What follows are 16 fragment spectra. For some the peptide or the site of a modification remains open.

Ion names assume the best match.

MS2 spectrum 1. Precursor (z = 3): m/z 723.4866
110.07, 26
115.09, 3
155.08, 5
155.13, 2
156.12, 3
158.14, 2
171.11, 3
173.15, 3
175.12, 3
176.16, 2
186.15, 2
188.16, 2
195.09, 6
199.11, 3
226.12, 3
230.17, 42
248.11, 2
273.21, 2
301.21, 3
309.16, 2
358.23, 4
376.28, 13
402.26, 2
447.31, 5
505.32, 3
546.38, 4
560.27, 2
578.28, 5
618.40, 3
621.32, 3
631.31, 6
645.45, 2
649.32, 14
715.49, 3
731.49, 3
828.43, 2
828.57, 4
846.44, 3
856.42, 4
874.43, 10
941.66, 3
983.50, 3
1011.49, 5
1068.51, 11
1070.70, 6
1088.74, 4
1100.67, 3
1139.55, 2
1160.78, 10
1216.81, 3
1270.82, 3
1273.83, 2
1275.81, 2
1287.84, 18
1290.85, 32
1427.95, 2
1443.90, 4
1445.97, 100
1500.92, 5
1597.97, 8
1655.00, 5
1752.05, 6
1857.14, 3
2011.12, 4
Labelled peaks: no assignments
Likeliest peptide: unassigned

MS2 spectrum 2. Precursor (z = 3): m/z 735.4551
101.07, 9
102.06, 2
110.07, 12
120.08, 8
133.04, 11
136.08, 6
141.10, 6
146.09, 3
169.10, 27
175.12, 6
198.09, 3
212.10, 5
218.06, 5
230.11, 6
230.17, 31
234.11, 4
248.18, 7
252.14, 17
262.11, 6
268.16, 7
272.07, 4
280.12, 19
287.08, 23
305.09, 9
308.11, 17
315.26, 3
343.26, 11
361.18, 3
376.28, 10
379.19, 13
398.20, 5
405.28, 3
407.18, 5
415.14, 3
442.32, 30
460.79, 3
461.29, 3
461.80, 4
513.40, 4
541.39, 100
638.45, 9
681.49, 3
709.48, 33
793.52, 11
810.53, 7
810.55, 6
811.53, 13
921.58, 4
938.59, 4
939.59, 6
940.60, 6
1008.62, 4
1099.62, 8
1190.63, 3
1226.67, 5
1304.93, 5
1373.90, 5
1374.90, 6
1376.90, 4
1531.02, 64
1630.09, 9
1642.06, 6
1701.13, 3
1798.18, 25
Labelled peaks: no assignments
Likeliest peptide: no confident match

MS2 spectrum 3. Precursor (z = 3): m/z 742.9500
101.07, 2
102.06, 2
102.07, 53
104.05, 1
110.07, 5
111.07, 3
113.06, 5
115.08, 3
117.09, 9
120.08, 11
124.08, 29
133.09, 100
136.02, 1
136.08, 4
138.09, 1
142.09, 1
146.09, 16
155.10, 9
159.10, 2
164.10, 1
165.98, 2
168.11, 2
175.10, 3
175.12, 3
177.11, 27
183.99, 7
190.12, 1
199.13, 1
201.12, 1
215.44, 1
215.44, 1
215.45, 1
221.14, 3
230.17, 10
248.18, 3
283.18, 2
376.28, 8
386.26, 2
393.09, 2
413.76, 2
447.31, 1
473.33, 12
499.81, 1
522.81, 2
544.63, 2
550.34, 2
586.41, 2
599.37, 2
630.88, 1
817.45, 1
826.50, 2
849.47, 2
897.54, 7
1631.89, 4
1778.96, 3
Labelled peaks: no assignments
Likeliest peptide: not identified

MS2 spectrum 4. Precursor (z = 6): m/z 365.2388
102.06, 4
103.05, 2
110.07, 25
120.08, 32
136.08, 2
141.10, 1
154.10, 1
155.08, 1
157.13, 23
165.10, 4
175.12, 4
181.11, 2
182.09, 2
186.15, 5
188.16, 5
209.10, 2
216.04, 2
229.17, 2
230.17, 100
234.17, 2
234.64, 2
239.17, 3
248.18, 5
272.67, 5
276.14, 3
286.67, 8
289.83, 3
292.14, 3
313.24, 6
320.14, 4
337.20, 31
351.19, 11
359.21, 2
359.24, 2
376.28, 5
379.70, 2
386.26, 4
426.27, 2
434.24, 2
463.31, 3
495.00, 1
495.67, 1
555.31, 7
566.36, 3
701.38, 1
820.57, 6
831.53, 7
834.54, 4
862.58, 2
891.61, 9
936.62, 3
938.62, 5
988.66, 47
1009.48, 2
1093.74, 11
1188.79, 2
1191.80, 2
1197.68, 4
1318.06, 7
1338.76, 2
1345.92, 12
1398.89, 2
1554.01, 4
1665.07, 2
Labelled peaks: no assignments
Likeliest peptide: no peptide assigned

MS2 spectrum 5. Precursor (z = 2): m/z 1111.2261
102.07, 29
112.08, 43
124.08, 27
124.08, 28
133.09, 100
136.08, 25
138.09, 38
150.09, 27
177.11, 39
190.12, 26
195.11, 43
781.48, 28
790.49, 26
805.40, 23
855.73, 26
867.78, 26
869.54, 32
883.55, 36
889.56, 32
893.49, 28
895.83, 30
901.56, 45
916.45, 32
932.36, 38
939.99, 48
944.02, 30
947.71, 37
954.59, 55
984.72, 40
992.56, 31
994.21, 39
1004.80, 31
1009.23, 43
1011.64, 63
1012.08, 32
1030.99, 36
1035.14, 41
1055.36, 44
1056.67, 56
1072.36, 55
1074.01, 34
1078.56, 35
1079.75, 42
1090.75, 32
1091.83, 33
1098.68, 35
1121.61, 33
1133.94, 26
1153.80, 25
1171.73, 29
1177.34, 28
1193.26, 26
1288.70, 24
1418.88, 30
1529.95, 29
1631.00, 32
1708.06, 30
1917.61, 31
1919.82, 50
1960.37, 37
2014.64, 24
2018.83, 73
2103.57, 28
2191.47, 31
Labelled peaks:
869.54: b6
136.08: Imm-Y
Likeliest peptide: (tmt)-AQVVELVK(tmt)K(tmt)YK(tmt) (prob. 0.40)

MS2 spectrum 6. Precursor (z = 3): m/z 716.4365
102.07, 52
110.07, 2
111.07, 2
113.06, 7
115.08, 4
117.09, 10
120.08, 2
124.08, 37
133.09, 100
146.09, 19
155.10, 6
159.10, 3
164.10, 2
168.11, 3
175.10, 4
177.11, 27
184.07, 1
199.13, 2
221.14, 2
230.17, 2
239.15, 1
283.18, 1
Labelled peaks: no assignments
Likeliest peptide: no confident match

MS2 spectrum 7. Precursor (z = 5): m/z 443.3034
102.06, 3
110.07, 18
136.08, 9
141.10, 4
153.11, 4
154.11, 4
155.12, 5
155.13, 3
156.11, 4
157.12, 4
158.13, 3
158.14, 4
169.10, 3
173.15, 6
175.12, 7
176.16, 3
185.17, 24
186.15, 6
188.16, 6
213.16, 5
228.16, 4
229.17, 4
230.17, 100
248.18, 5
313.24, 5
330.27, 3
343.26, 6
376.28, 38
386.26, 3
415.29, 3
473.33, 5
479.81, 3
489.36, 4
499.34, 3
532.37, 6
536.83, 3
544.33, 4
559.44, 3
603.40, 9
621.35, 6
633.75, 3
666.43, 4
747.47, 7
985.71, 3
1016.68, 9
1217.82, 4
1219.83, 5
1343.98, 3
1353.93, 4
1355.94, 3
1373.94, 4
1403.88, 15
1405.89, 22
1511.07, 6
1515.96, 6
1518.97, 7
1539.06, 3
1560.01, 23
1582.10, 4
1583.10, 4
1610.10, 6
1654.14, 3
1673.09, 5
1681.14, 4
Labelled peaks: no assignments
Likeliest peptide: unassigned

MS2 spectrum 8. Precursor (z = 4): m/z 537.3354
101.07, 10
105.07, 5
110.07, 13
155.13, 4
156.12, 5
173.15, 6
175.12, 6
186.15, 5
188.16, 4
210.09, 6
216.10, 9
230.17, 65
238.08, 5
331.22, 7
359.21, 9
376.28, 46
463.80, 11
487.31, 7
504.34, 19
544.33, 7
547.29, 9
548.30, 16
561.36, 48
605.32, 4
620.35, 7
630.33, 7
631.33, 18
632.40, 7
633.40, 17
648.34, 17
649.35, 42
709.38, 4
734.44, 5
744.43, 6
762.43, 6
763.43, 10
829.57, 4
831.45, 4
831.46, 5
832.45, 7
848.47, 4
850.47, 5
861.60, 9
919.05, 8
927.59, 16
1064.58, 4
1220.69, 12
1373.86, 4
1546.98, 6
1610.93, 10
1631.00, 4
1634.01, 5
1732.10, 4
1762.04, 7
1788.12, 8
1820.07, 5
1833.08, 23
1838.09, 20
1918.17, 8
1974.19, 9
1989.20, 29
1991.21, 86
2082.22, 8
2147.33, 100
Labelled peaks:
376.28: y1
504.34: y2
861.60: y3
1788.12: y10
359.21: b1
487.31: y2-NH3
331.22: a1
101.07: Imm-Q
230.17: intact tag
Likeliest peptide: (tmt)-EGPAK(tmt)NMVK(tmt)QK(tmt) (prob. 0.85)
Modified residues: a TMT 6/10/11-plex tag on the N-terminus, a TMT 6/10/11-plex tag on K5, a TMT 6/10/11-plex tag on K9 and a TMT 6/10/11-plex tag on K11
Calculated monoisotopic mass: 2145.3115 Da
Bond coverage: 4 of 10

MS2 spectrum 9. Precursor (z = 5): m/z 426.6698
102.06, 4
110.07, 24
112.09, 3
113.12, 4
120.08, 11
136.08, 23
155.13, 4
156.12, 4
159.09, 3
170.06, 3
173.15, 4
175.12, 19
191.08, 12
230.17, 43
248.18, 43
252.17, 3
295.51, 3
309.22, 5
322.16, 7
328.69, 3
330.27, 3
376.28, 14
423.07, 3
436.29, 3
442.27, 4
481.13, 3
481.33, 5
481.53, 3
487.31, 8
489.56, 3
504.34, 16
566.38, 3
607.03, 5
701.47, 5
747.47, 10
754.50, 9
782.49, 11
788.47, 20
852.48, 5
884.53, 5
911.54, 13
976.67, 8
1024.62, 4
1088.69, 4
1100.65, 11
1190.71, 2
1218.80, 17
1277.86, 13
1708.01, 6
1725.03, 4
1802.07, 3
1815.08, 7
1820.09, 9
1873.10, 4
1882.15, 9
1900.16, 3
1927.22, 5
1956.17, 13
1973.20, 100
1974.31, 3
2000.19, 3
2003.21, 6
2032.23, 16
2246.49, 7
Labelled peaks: no assignments
Likeliest peptide: unassigned

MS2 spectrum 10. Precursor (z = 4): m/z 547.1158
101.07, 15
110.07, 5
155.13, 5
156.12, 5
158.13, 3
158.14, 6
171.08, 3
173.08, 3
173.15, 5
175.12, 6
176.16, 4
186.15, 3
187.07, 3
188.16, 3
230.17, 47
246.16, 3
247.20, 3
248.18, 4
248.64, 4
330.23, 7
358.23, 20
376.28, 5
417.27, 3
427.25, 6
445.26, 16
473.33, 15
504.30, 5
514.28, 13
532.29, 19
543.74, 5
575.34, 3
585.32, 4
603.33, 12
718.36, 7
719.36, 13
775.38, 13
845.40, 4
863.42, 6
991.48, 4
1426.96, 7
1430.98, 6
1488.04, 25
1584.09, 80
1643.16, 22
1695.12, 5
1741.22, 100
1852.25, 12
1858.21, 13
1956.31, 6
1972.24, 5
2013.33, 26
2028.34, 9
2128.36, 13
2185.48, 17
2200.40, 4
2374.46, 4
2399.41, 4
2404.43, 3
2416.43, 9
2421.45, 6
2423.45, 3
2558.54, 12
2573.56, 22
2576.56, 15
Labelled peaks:
376.28: y1
473.33: y2
358.23: b1
1695.12: b10-H2O
330.23: a1
101.07: Imm-Q
230.17: intact tag
Likeliest peptide: (tmt)-QLLELRK(tmt)ILFPK(tmt) (prob. 0.35)

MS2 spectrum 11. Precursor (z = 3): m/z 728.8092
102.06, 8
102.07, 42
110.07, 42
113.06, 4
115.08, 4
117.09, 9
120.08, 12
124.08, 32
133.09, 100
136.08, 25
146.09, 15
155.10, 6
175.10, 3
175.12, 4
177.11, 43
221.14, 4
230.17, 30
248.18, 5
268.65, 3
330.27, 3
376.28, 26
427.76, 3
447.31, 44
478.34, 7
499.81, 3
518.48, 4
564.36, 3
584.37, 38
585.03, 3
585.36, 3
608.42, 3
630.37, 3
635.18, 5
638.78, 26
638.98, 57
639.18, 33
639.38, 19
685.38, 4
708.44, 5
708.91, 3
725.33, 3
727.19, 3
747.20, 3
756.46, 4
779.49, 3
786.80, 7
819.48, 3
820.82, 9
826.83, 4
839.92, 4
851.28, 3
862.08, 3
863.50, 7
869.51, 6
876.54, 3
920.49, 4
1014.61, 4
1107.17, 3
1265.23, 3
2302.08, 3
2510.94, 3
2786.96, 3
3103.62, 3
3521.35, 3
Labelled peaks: no assignments
Likeliest peptide: unidentified

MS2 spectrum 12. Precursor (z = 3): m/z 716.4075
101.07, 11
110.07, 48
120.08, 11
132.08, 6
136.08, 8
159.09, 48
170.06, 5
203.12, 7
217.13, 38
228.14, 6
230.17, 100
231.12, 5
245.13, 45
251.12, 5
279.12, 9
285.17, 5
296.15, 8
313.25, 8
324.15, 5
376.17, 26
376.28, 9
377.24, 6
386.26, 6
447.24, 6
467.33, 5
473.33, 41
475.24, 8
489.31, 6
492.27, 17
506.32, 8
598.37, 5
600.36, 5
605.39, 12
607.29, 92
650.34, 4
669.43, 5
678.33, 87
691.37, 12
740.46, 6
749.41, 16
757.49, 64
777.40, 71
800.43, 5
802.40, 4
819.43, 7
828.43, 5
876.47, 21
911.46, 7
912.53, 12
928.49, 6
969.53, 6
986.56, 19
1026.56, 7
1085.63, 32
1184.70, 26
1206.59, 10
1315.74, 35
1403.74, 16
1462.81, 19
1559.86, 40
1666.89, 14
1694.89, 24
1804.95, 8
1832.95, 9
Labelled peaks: no assignments
Likeliest peptide: unknown

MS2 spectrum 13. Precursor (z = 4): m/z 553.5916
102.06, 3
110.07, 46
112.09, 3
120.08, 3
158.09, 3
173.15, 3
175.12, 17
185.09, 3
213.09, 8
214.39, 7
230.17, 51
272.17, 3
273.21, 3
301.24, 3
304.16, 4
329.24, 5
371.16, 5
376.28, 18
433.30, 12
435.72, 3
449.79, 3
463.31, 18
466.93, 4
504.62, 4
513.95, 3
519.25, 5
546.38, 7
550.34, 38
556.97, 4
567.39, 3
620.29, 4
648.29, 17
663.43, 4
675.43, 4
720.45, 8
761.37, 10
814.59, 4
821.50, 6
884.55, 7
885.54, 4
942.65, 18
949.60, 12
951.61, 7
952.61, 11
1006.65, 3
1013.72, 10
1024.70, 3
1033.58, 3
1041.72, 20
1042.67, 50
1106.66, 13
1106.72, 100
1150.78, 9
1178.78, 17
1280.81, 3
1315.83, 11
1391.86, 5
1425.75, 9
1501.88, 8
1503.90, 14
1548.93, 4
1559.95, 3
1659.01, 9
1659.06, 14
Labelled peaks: no assignments
Likeliest peptide: none found

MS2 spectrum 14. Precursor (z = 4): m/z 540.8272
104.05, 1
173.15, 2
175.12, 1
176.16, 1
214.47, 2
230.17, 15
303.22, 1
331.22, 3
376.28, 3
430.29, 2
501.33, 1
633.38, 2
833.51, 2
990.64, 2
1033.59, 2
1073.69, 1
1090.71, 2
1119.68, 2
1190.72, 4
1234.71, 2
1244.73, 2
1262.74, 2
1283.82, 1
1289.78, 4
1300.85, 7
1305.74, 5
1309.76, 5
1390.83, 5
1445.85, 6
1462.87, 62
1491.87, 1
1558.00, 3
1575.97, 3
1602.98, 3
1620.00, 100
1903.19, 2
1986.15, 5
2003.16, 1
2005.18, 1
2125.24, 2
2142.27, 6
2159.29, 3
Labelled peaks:
376.28: y1
1119.68: y5
1289.78: y7
501.33: b3
230.17: intact tag
Likeliest peptide: (tmt)-ASLQELLGQEK(tmt)EK(tmt) (prob. 0.40)

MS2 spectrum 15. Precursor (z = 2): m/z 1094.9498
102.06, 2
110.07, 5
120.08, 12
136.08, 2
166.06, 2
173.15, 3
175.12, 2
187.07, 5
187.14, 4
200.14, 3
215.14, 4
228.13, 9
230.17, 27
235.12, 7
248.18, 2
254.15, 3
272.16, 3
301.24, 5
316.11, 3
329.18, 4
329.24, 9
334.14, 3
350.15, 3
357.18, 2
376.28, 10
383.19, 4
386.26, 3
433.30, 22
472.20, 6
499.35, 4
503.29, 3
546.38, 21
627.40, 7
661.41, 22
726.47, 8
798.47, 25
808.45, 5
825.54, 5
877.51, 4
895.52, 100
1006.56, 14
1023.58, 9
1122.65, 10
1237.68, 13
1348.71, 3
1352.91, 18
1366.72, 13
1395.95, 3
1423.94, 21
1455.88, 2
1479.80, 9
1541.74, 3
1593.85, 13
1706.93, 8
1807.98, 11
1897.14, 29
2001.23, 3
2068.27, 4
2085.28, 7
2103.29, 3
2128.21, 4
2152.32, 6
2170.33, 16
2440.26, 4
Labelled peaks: no assignments
Likeliest peptide: not identified

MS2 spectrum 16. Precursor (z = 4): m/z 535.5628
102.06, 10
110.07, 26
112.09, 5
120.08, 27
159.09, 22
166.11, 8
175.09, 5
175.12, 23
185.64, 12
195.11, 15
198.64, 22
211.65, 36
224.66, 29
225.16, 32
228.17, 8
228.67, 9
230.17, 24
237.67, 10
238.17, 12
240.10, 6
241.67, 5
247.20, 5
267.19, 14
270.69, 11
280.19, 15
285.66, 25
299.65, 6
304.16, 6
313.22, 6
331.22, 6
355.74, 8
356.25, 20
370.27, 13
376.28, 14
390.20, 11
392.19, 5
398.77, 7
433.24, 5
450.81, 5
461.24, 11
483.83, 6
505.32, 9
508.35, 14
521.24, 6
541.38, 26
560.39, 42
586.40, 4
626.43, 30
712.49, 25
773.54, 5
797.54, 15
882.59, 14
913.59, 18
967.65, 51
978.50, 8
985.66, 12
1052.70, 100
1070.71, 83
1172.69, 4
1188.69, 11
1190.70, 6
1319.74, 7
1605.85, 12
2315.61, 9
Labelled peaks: no assignments
Likeliest peptide: unassigned

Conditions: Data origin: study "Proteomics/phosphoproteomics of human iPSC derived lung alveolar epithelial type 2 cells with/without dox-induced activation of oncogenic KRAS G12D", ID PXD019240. Material from Homo sapiens was analysed. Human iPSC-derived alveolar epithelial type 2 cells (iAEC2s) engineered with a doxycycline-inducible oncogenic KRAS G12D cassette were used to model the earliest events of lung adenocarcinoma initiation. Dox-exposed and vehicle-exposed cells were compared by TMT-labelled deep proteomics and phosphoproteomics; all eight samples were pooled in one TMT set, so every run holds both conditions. The digestion used trypsin. Instrument = Q Exactive HF-X. Multiply charged fragments may be listed at their singly charged m/z, since the data were charge-deconvoluted.